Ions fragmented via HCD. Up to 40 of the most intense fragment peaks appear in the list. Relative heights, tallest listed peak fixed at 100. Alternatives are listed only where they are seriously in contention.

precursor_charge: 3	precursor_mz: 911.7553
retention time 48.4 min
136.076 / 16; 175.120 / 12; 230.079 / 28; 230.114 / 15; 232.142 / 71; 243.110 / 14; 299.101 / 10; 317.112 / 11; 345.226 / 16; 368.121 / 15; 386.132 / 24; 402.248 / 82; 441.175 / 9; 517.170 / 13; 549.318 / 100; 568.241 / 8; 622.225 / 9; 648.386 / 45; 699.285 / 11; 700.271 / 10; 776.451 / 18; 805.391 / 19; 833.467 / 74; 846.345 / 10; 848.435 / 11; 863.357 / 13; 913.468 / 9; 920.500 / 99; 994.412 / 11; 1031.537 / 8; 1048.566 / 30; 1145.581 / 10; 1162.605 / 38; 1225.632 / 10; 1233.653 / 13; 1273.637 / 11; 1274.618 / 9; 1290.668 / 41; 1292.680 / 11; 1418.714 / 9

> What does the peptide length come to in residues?
The peptide is 26 residues long.

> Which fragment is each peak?
175.12 -> y1 +R, 232.14 -> y2 +G, 345.23 -> y3 +L, 402.25 -> y4 +G, 549.32 -> y5 +F, 648.39 -> y6 +V, 776.45 -> y7 +Q, 833.47 -> y8 +G, 920.50 -> y9 +S, 1048.57 -> y10 +Q, 1162.61 -> y11 +N, 1233.65 -> y12 +A, 1290.67 -> y13 +G, 1418.71 -> y14 +Q, 230.08 -> b2 +DN, 317.11 -> b3 +S, 622.23 -> b6 +SMS, 863.36 -> b8 +LQ, 994.41 -> b9 +M, 1031.54 -> y10-NH3, 1145.58 -> y11-NH3, 1273.64 -> y13-NH3, 299.10 -> b3-H2O, 386.13 -> b4-H2O, 517.17 -> b5-H2O, 846.35 -> b8-NH3, 230.11 -> internal TQ, 243.11 -> internal NQ, 136.08 -> imm(Y)

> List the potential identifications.
DNSSMSLQMGYTQGANQSGQVFGLGR
Est. probability: 99%

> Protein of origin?
Calponin-2 (CNN2, Q99439), residues 241 to 266.